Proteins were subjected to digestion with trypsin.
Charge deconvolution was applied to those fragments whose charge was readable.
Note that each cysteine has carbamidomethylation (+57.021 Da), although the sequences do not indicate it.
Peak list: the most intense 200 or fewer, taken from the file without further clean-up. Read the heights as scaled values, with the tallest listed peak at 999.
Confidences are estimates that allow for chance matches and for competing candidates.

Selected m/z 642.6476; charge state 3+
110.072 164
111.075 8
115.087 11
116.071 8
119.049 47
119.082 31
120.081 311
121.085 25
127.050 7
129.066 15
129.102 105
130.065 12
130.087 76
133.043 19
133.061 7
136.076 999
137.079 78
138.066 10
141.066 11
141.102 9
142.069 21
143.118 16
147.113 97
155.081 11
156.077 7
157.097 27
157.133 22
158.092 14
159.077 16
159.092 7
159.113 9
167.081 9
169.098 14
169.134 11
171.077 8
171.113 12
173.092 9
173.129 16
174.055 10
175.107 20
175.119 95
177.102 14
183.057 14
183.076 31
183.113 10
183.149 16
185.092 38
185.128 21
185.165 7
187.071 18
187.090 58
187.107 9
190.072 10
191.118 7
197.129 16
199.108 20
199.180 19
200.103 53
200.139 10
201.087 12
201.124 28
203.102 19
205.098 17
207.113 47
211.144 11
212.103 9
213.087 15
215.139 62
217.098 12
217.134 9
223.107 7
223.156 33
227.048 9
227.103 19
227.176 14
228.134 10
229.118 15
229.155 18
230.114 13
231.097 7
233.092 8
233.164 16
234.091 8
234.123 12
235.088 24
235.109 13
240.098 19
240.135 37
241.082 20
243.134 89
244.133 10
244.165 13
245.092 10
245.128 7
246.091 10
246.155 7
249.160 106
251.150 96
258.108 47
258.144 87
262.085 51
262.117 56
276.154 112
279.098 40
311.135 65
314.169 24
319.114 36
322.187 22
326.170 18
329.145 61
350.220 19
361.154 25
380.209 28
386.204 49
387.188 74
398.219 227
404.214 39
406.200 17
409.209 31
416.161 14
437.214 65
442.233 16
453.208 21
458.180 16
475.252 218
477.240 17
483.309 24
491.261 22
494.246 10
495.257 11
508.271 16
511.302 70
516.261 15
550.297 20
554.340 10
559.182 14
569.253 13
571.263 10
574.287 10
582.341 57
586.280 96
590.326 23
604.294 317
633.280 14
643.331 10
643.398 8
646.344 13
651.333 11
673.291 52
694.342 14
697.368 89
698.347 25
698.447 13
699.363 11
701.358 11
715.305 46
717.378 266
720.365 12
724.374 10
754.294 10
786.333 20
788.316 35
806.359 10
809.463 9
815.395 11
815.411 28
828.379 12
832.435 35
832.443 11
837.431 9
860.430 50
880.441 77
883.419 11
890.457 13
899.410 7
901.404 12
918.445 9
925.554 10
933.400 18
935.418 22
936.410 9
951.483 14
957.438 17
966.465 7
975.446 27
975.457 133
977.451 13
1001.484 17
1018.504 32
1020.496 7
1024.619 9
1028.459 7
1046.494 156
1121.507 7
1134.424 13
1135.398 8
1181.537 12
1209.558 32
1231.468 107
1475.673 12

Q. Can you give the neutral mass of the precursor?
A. Take the m/z, subtract 1.00728, multiply what remains by 3, and you get 1924.921 Da.

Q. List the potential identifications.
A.
- FLHLADYDAYIEAQEK, 0.99

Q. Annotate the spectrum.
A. immonium H at 110.07, immonium H iso1 at 111.08, immonium F at 120.08, immonium F iso1 at 121.09, y1-18 at 129.10, y1-17 at 130.09, immonium Y at 136.08, immonium Y iso1 at 137.08, y1 at 147.11, int(LA-28) at 157.13, int(AD-28) at 159.08, int(EA-28) at 173.09, int(EA-18) at 183.08, int(LA) at 185.13, int(AD) at 187.07, int(AQ) at 200.10, int(EA) at 201.09, int(AY-28) at 207.11, int(IE-28) at 215.14, int(LH-28) at 223.16, int(QE-28) at 230.11, a2 at 233.16, int(AY) at 235.11, int(QE-18) at 240.10, int(IE) at 243.13, int(LH) at 251.15, int(QE) at 258.11, y2-18 at 258.14, y2 at 276.15, int(DY) at 279.10, int(EAQ-18) at 311.14, int(IEA) at 314.17, int(HLA) at 322.19, int(EAQ) at 329.15, b3-18 at 380.21, y3-18 at 386.20, y3-17 at 387.19, b3 at 398.22, y3 at 404.21, int(YIE) at 406.20, int(HLAD) at 437.21, int(IEAQ) at 442.23, y4 at 475.25, a4 at 483.31, b4 at 511.30, b5 at 582.34, y5-18 at 586.28, y5 at 604.29, b6 at 697.37, y6-18 at 699.36, y6 at 717.38, a7 at 832.44, b7 at 860.43, y7 at 880.44, y8 at 951.48, b8-18 at 957.44, b8 at 975.46, a9 at 1018.50, b9 at 1046.49, b10 at 1209.56

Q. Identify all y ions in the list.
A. y1, y2, y3, y4, y5, y6, y7 and y8.